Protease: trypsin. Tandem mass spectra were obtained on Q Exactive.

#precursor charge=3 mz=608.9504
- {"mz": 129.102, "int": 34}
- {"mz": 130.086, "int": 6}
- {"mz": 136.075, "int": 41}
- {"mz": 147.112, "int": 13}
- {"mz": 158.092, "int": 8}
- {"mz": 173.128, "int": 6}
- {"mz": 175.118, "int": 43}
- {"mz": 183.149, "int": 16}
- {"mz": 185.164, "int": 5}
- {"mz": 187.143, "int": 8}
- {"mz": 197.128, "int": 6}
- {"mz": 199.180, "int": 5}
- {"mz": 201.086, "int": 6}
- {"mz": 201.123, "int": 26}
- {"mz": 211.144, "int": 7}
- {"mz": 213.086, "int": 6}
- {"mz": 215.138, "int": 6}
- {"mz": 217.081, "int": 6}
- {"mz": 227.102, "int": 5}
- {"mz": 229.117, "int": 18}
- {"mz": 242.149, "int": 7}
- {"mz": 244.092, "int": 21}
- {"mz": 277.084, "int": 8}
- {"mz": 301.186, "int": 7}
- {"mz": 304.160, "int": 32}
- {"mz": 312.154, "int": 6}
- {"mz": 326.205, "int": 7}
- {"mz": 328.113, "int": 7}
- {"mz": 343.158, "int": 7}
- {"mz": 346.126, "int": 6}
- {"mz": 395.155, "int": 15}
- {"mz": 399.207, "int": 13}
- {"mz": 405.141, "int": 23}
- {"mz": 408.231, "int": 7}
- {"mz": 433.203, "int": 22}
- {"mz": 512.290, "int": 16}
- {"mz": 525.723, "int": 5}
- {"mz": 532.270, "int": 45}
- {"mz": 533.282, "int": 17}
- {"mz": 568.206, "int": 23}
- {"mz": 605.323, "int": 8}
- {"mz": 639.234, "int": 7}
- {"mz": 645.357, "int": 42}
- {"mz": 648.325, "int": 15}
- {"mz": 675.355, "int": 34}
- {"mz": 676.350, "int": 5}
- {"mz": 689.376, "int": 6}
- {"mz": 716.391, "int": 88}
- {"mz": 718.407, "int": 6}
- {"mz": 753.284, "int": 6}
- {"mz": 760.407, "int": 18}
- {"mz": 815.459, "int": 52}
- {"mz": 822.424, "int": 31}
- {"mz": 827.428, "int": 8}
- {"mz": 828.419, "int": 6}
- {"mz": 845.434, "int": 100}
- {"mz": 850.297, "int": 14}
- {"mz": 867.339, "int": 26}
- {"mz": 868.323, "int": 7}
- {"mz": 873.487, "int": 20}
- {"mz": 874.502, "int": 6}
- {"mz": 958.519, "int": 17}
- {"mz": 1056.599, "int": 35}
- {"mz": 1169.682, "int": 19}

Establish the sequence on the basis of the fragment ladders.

The precursor, m/z 608.9504 with charge state 3+, has neutral mass 1823.829 Da.

y ladder from the C-terminus, baseline water + proton = 19.018:
y1 175.118: +156.100 = R
y2 304.160: +129.042 = E
y3 433.203: +129.043 = E
y4 532.270: +99.067 = V
y5 645.357: +113.087 = L/I
y6 716.391: +71.034 = A
y7 845.434: +129.043 = E
y8 958.519: +113.085 = L/I
MH+ minus the last y ion: 866.32 = an unassigned stretch

b series, N-terminal end first, starting from the mass of a proton (1.007):
b2 277.084: +276.077 = possibly E + M(+15.99) (order not shown)
b3 405.141: +128.057 = Q
b4 568.206: +163.065 = Y
b6 753.284: +185.078 = possibly A + N, or G + Q (order not shown)

The complement of y 958.519 lies 114.04 from b 753.284: N

The steps fix [276.077 Da]QY[185.078 Da]NLEALVEER, where a mass stands for residues that they leave open. L stands for leucine or isoleucine, which have the same mass.

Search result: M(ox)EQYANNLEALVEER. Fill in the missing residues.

The gap of 276.077 is M(ox)E, calculated 276.078.
The gap of 185.078 is AN, calculated 185.080.
The whole peptide comes to 1823.836 Da, against 1823.829 measured.

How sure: 0.99
Fragment matches: 136.08: Imm-Y, 158.09: y(1)-NH3, 175.12: y(1), 201.09: internal EA, 201.12: internal VE-CO, 213.09: b(2)-CH4SO, 229.12: internal VE, 277.08: b(2), 304.16: y(2), 405.14: b(3), 433.20: y(3), 532.27: y(4), 568.21: b(4), 645.36: y(5), 716.39: y(6), 753.28: b(6), 827.43: y(7)-H2O, 845.43: y(7), 850.30: b(7)-NH3, 958.52: y(8)